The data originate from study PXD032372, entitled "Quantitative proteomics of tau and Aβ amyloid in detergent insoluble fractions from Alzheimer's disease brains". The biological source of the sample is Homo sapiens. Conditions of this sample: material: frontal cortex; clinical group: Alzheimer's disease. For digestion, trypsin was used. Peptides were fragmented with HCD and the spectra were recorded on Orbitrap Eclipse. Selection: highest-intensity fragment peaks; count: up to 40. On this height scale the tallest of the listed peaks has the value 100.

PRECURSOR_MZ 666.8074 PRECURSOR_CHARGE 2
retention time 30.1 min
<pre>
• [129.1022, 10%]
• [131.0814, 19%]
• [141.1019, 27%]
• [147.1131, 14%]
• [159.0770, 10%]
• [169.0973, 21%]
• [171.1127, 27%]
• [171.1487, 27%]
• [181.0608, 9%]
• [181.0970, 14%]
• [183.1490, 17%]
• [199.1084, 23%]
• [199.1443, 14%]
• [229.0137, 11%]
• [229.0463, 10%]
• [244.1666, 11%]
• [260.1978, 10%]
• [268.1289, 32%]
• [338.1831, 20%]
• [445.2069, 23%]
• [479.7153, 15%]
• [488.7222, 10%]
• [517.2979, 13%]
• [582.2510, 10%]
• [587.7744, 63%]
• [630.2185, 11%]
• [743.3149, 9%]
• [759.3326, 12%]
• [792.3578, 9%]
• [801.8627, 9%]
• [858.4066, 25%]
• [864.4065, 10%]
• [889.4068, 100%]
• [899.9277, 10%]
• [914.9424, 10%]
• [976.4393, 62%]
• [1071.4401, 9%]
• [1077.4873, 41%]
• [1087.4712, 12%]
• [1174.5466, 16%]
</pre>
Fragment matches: 129.1022 y1-H2O | 131.0814 a2 | 141.1019 int AP-CO | 147.1131 y1 | 159.0770 b2 | 169.0973 int AP | 171.1127 int PT-CO | 181.0970 int PT-H2O | 199.1084 int PT | 260.1978 y2 | 445.2069 y7++ | 479.7153 y8-H2O++ | 488.7222 y8++ | 517.2979 y4 | 587.7744 y10++ | 630.2185 int PC[Carbamidomethyl]DQE | 792.3578 y6 | 889.4068 y7 | 976.4393 y8 | 1077.4873 y9 | 1174.5466 y10
Peptide call: SAPTSPC[Carbamidomethyl]DQEIK
Confidence in the match: 99%
Modifications: carbamidomethylation on C7
Chemical formula: C54H89N15O22S
Monoisotopic mass: 1331.6027 Da
Backbone bonds with an ion: 8 of 11
Source protein: Protein kinase C epsilon type (PRKCE, Q02156)
Residues: 346-357
Observed mass: 1331.600 Da
Order not fixed by the main ion series: S1-A2, C7-D8, Q9-E10